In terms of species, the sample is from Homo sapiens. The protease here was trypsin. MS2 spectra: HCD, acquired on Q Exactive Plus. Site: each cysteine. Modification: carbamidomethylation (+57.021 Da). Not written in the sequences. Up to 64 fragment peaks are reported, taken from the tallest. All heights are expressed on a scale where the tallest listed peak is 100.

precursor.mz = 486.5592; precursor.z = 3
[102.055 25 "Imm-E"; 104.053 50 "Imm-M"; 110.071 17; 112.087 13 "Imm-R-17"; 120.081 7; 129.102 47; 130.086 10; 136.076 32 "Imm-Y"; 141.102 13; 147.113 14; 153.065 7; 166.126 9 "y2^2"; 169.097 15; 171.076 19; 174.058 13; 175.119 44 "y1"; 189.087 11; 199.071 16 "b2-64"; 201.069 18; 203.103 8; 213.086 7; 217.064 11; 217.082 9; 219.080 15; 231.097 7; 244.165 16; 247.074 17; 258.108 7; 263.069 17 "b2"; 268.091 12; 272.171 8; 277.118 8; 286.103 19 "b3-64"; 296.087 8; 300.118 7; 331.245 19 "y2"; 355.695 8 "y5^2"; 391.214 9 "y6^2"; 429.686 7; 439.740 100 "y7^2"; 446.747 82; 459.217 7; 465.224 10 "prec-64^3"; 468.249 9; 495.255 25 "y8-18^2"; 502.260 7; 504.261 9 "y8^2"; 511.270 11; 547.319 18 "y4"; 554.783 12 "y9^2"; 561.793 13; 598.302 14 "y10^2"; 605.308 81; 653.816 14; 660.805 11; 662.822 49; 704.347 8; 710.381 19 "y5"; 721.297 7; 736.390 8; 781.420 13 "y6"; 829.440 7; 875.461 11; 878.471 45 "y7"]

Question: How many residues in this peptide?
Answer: 12 amino acid residues.

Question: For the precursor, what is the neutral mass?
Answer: Evaluating 3 × (m/z − 1.00728) gives 1456.656 Da.

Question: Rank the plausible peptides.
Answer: M[Oxidation]DSTEPAYSEK[Dimethyl]R
How sure: high